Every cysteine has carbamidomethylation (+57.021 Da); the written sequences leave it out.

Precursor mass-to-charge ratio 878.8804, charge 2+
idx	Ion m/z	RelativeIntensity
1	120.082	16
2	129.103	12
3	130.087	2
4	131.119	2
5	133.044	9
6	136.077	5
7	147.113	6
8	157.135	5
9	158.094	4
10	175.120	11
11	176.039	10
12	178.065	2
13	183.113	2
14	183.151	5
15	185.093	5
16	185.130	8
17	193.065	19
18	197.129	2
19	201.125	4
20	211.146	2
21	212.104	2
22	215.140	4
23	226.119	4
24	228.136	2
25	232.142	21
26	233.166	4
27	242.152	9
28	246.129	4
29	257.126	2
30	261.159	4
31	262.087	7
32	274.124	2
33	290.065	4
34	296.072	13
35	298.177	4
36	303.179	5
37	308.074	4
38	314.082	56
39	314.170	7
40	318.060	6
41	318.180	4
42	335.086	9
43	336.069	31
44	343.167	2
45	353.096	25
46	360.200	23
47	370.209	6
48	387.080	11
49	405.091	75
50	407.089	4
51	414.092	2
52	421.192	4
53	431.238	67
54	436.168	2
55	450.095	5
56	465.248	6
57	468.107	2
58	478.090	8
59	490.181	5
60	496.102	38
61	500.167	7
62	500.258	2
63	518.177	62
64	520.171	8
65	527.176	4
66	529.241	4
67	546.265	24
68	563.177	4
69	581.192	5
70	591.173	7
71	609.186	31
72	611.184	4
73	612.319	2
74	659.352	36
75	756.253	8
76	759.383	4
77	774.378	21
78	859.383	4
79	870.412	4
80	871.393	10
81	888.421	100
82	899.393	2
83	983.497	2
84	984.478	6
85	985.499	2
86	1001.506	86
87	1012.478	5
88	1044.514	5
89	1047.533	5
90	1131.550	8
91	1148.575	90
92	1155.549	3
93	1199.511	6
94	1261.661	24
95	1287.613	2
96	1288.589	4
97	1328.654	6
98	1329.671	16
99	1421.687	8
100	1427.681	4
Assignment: [Formyl]-M[Oxidation]CCLFINDLDAGAGR
Est. probability: 90%
PTMs: formylation on the N-terminus and oxidation on M1
Calculated mass: 1755.7379 Da
Precursor error: +4.8 ppm
Matched intensity: 60%
Assigned peaks:
888.421: y9
1148.575: y11
1001.506: y10
431.238: y5
496.102: b3
659.352: y7
609.186: b4
336.069: b2
1261.661: y12
546.265: y6
360.200: y4
232.142: y2
774.378: y8
120.082: F immonium
175.120: y1
871.393: y9-NH3
176.039: b1
133.044: C(cam) immonium
478.090: b3-H2O
756.253: b5
1421.687: y13
1131.550: y11-NH3
591.173: b4-H2O
318.060: b2-H2O
984.478: y10-NH3
581.192: a4
303.179: y3
308.074: a2
529.241: y6-NH3
233.166: int(LF-CO)
421.192: int(CLF)
158.094: y1-NH3
870.412: y9-H2O
261.159: int(LF)
246.129: int(CL-CO)
468.107: a3
228.136: int(IN)
983.497: y10-H2O
274.124: int(CL)
257.126: int(AGAG)

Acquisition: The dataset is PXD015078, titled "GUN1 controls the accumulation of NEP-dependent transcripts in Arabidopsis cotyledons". This one is from Arabidopsis thaliana. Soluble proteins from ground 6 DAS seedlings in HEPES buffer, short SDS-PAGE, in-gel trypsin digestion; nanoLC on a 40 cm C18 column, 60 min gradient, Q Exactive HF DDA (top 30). The sample: strain: Col-0; genotype: wild type; material: seedlings (cotyledons); treatment: none (no lincomycin); time: 6 days after sowing; extract: soluble protein fraction. Digested with trypsin.